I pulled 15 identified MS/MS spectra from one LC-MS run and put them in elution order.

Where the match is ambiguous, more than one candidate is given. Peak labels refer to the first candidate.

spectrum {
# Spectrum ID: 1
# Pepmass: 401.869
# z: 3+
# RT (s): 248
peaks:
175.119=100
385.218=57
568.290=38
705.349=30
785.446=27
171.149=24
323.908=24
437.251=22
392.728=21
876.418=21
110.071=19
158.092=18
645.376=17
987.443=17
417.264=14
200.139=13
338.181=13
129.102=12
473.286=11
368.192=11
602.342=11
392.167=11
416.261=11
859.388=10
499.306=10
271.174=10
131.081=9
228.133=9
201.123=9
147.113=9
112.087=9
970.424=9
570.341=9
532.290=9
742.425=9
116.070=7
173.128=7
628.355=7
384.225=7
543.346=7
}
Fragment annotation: y(1) = 175.119; y(2) = 338.181; y(3) = 437.251; y(4) = 568.290; y(5) = 705.349; y(7) = 876.418; y(1)-NH3 = 158.092; y(7)-NH3 = 859.388; y(8)-H2O = 987.443; a(2) = 171.149; H immonium = 110.071; R-NH3 immonium = 112.087
Match: VVEGNHMVYR, 99%
Intensity explained: 47%
Bond coverage: 6 of 9

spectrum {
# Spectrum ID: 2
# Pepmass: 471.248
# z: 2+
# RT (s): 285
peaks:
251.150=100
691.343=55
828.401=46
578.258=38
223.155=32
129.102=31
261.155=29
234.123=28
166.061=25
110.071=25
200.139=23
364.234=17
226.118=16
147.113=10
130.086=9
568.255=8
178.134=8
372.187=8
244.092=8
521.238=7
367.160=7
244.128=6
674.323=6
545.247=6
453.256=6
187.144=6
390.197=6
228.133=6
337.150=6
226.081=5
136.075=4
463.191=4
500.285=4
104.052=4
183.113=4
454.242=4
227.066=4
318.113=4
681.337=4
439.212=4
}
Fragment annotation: y(1) = 147.113; y(2) = 261.155; y(3) = 390.197; y(4) = 521.238; y(5) = 578.258; y(6) = 691.343; y(7) = 828.401; b(2) = 251.150; b(3) = 364.234; b(6) = 681.337; y(1)-H2O = 129.102; y(1)-NH3 = 130.086; y(2)-NH3 = 244.128; y(3)-H2O = 372.187; y(6)-NH3 = 674.323; a(2) = 223.155; internal EN-H2O = 226.081; internal EN = 244.092; internal GME = 318.113; internal HIGM = 439.212; M immonium = 104.052; H immonium = 110.071
Match: LHIGMENK, 99%
Intensity explained: 73%
Bond coverage: 7 of 7

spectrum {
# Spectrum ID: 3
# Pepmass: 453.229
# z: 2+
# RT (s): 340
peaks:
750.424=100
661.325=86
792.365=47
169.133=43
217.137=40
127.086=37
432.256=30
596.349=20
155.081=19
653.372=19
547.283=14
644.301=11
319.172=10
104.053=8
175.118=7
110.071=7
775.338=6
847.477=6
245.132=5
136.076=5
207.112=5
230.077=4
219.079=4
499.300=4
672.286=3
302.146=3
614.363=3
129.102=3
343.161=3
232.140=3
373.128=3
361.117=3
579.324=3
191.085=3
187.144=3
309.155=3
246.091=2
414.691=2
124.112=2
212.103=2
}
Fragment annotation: y(1) = 175.118; y(2) = 232.140; y(3) = 319.172; y(4) = 432.256; y(5) = 547.283; y(6) = 661.325; y(7) = 792.365; b(2) = 245.132; y(3)-NH3 = 302.146; y(6)-NH3 = 644.301; y(7)-NH3 = 775.338; a(2) = 217.137; internal ND = 230.077; internal MN = 246.091; internal NDL = 343.161; internal MND = 361.117; M immonium = 104.053
Match: IMNDLSGR, 99%
Intensity explained: 49%
Bond coverage: 7 of 7

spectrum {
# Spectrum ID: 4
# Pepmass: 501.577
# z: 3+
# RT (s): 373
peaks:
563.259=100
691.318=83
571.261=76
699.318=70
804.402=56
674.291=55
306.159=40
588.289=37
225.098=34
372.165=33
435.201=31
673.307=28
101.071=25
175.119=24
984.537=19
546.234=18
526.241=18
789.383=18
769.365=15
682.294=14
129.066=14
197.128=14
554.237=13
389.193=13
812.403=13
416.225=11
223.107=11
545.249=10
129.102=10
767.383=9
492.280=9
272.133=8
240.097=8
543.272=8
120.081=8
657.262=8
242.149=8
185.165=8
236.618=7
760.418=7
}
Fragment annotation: y(1) = 175.119; y(2) = 306.159; y(3) = 435.201; y(4) = 563.259; y(5) = 691.318; y(6) = 804.402; b(2) = 225.098; b(3) = 372.165; b(5) = 571.261; b(6) = 699.318; b(7) = 812.403; y(4)-H2O = 545.249; y(4)-NH3 = 546.234; y(5)-H2O = 673.307; y(5)-NH3 = 674.291; b(5)-NH3 = 554.237; b(6)-NH3 = 682.294; internal QL = 242.149; Q immonium = 101.071; F immonium = 120.081
Match: SHFQAQLQQEMR, 99%
Intensity explained: 75%
Bond coverage: 9 of 11

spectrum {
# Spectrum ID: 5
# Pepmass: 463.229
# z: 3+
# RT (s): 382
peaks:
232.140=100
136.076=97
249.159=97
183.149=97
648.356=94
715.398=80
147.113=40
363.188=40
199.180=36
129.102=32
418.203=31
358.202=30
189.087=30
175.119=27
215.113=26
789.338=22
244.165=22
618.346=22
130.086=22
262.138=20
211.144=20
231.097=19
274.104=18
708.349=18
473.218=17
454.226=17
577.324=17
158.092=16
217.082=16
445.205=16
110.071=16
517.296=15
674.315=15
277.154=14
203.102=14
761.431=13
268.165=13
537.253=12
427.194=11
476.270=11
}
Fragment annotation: y(1) = 147.113; y(4) = 537.253; y(5) = 674.315; y(6) = 789.338; y(8)++ = 473.218; y(1)-H2O = 129.102; y(1)-NH3 = 130.086; a(2) = 199.180; H immonium = 110.071
Match: ILSEGVDHC[+57.0215]MVK, 90%
Intensity explained: 17%
Bond coverage: 5 of 11

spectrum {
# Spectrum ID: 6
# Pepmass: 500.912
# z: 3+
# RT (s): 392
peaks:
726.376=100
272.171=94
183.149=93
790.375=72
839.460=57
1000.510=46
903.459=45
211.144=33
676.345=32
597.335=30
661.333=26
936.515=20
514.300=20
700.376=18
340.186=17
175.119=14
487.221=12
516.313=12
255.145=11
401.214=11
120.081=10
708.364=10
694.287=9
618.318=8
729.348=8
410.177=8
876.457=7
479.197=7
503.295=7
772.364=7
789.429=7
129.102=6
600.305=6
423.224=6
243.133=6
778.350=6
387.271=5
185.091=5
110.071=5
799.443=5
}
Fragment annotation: y(1) = 175.119; y(3) = 387.271; y(4) = 516.313; y(5) = 676.345; y(6) = 789.429; y(7) = 876.457; b(4) = 410.177; b(5)-H2O = 479.197; b(7)-H2O = 694.287; H immonium = 110.071
Match: HSNASQSLC[+57.0215]EIVR, 90%
Intensity explained: 12%
Bond coverage: 7 of 12

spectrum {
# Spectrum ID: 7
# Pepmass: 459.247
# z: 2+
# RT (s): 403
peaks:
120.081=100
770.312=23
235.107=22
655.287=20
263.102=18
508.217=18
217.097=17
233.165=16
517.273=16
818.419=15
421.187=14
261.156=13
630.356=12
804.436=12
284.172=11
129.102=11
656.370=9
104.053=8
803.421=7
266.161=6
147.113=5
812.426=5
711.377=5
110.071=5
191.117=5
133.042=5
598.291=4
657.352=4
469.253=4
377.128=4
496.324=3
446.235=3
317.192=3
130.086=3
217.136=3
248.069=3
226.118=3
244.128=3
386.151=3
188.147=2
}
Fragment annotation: y(3) = 317.192; y(4) = 446.235; y(5) = 517.273; y(6) = 630.356; y(8) = 818.419; a(2) = 129.102; M immonium = 104.053
Match: VGMLAEAAR, 99%
Intensity explained: 15%
Bond coverage: 5 of 8

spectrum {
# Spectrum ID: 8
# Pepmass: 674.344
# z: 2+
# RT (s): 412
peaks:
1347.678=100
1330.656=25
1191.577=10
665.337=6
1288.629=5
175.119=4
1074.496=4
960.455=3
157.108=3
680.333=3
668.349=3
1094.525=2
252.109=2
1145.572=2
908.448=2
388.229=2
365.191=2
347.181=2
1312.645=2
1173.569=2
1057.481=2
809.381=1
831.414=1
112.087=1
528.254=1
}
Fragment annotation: y(1) = 175.119; y(3) = 388.229; y(5) = 680.333; y(6) = 809.381; y(7) = 908.448; y(8) = 1094.525; y(9) = 1191.577; b(5) = 668.349; b(6) = 831.414; b(7) = 960.455; b(8) = 1074.496; b(9) = 1173.569; y(1)-H2O = 157.108; b(8)-NH3 = 1057.481; a(9) = 1145.572; precursor-H2O++ = 665.337; precursor = 1347.678; R-NH3 immonium = 112.087
Match: RPWVEYENVR, 99%
Intensity explained: 80%
Bond coverage: 9 of 9

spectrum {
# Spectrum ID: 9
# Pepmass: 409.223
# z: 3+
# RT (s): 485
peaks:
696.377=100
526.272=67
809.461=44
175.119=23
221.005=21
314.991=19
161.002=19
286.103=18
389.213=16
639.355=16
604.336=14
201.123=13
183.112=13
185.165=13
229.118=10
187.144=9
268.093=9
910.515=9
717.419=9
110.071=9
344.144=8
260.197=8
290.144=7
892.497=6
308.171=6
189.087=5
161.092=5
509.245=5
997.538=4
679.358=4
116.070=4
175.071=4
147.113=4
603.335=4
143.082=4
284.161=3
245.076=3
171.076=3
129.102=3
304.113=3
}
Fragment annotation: y(1) = 175.119; y(2) = 290.144; y(3) = 389.213; y(4) = 526.272; y(5) = 639.355; y(6) = 696.377; y(7) = 809.461; y(8) = 910.515; y(9) = 997.538; b(2) = 229.118; y(4)-NH3 = 509.245; y(8)-H2O = 892.497; a(2) = 201.123; internal ST-CO = 161.092; internal ST-H2O = 171.076; internal ST = 189.087; internal DST-H2O = 286.103; internal DST = 304.113; internal GIH = 308.171; H immonium = 110.071
Match: LDSTLGIHVDR, 99%
Intensity explained: 67%
Bond coverage: 9 of 10

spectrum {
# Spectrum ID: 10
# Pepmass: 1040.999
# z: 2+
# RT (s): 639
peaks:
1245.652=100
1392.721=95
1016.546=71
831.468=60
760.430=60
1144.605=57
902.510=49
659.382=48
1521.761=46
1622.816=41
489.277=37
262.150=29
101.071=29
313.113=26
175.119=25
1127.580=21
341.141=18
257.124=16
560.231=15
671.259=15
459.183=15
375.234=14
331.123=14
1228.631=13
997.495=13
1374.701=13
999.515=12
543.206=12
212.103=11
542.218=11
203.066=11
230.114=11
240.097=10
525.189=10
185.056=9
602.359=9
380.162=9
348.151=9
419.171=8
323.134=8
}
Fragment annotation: y(1) = 175.119; y(2) = 262.150; y(3) = 375.234; y(4) = 489.277; y(5) = 602.359; y(6) = 659.382; y(7) = 760.430; y(8) = 831.468; y(9) = 902.510; y(10) = 1016.546; y(11) = 1144.605; y(12) = 1245.652; y(13) = 1392.721; y(14) = 1521.761; y(15) = 1622.816; b(2) = 203.066; b(3) = 331.123; b(4) = 459.183; b(5) = 560.231; y(10)-NH3 = 999.515; y(11)-NH3 = 1127.580; y(12)-NH3 = 1228.631; y(13)-H2O = 1374.701; b(2)-H2O = 185.056; b(3)-H2O = 313.113; b(5)-H2O = 542.218; b(5)-NH3 = 543.206; b(6)-H2O = 671.259; internal QT-H2O = 212.103; internal QT = 230.114; internal QQ = 257.124; Q immonium = 101.071
Match: DSQQTEFTQNAATGLNISR, 99%
Intensity explained: 92%
Bond coverage: 17 of 18

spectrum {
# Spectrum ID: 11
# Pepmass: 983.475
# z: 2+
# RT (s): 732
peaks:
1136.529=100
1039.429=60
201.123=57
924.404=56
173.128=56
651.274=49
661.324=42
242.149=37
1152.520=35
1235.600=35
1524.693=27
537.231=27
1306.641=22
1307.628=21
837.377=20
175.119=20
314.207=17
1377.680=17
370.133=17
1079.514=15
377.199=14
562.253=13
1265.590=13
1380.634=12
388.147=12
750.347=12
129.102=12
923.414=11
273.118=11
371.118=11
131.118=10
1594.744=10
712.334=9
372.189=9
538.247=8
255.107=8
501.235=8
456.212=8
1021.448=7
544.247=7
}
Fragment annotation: y(3) = 377.199; y(4) = 537.231; y(5) = 651.274; y(6) = 750.347; y(7) = 837.377; y(8) = 924.404; y(9) = 1039.429; y(10) = 1152.520; y(11) = 1265.590; y(12) = 1380.634; y(14) = 1524.693; b(2) = 201.123; b(3) = 314.207; y(1)-H2O = 129.102; a(2) = 173.128; internal LQ = 242.149; internal QGS-H2O = 255.107; internal QGS = 273.118; internal QGSD = 388.147
Match: SLLQGSDLLDSSVNC[+57.0215]TEK, 99%
Intensity explained: 57%
Bond coverage: 13 of 17

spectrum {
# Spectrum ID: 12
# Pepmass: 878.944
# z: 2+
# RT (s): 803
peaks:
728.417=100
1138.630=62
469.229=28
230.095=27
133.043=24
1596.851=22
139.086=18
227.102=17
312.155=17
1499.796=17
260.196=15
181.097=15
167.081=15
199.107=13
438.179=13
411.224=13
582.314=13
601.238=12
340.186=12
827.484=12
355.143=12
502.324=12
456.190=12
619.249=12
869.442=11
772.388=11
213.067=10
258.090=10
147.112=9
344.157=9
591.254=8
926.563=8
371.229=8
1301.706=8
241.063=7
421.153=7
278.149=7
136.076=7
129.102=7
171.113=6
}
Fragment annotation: y(1) = 147.112; y(2) = 260.196; y(4) = 502.324; y(6) = 728.417; y(7) = 827.484; y(8) = 926.563; y(10) = 1138.630; y(11) = 1301.706; y(13) = 1499.796; y(14) = 1596.851; b(2) = 258.090; b(3) = 355.143; b(4) = 456.190; b(5) = 619.249; y(1)-H2O = 129.102; y(3)-H2O = 371.229; b(4)-H2O = 438.179; b(5)-H2O = 601.238; a(1) = 133.043; a(2) = 230.095; a(5) = 591.254; internal PT-CO = 171.113; internal PT-H2O = 181.097; internal PT = 199.107; internal PE = 227.102; internal PDV = 312.155; internal PEI = 340.186; internal PDVV = 411.224; internal PEIE = 469.229; internal PEIEL = 582.314; Y immonium = 136.076
Match: C[+57.0215]PPTYPDVVPEIELK, 99%
Intensity explained: 85%
Bond coverage: 11 of 14

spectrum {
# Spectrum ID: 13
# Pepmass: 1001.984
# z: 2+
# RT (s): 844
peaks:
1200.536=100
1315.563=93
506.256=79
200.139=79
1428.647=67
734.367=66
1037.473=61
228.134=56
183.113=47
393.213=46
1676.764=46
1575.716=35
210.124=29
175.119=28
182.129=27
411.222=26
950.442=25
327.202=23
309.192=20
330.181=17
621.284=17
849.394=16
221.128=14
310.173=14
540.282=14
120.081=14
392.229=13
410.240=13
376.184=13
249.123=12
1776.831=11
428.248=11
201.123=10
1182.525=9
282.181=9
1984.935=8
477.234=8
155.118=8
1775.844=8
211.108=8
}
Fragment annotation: y(1) = 175.119; y(4) = 506.256; y(5) = 621.284; y(6) = 734.367; y(7) = 849.394; y(8) = 950.442; y(9) = 1037.473; y(10) = 1200.536; y(11) = 1315.563; y(12) = 1428.647; y(13) = 1575.716; y(14) = 1676.764; y(15) = 1775.844; b(2) = 228.134; b(3) = 327.202; b(4) = 428.248; y(10)-H2O = 1182.525; b(2)-H2O = 210.124; b(2)-NH3 = 211.108; b(3)-H2O = 309.192; b(3)-NH3 = 310.173; b(4)-H2O = 410.240; b(4)-NH3 = 411.222; a(2) = 200.139; internal VT-H2O = 183.113; internal VT = 201.123; internal TF-CO = 221.128; internal TF = 249.123; internal FLD = 376.184; internal TFLD = 477.234; F immonium = 120.081
Match: QVVTFLDYSTDLDTTER, 99%
Intensity explained: 87%
Bond coverage: 13 of 16

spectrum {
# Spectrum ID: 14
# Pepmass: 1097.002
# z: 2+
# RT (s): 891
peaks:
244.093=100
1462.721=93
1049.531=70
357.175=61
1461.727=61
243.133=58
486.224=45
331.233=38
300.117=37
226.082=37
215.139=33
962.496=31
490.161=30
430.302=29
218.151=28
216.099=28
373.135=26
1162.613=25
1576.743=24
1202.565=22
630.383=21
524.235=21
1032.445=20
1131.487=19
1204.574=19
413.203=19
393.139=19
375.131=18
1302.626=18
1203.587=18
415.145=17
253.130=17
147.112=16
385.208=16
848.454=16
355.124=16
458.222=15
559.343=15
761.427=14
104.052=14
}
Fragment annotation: y(1) = 147.112; y(2) = 218.151; y(3) = 331.233; y(4) = 430.302; y(5) = 559.343; y(6) = 630.383; y(7) = 761.427; y(8) = 848.454; y(9) = 962.496; y(10) = 1049.531; y(11) = 1162.613; y(14) = 1461.727; y(15) = 1576.743; b(2) = 243.133; b(3) = 357.175; b(4) = 486.224; a(2) = 215.139; a(4) = 458.222; internal EN-CO = 216.099; internal EN-H2O = 226.082; internal EN = 244.093; internal DPS = 300.117; internal ENE-H2O = 355.124; internal ENE = 373.135; internal NEM = 375.131; internal PSDI = 413.203; internal DPSD = 415.145; internal NEMD = 490.161; M immonium = 104.052; y(14) isotope = 1462.721
Match: IENEMDPSDISNSMAEVLAK, 99%
Intensity explained: 85%
Bond coverage: 16 of 19

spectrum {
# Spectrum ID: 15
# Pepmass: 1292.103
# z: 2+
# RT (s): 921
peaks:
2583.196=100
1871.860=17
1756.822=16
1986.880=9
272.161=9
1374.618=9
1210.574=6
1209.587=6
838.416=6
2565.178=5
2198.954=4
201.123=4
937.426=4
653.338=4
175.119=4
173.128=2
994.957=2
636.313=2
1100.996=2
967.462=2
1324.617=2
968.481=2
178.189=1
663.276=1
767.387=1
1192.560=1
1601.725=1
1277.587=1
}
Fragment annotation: y(1) = 175.119; y(5) = 653.338; y(6) = 767.387; y(7) = 838.416; y(8) = 967.462; y(10) = 1209.587; y(11) = 1324.617; y(14) = 1756.822; y(15) = 1871.860; y(16) = 1986.880; y(18) = 2198.954; b(2) = 201.123; b(3) = 272.161; b(12) = 1374.618; y(5)-NH3 = 636.313; y(10)-NH3 = 1192.560; a(2) = 173.128; precursor = 2583.196
Match: SLAIPDDDRFEDLEEANPFSFR, 99%
Intensity explained: 88%
Bond coverage: 13 of 21

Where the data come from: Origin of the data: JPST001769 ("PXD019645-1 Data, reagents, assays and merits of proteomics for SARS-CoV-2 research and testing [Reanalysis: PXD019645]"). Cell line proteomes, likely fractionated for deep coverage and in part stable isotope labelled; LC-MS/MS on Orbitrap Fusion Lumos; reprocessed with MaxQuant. Proteins were subjected to digestion with trypsin. The instrument was Orbitrap Fusion Lumos.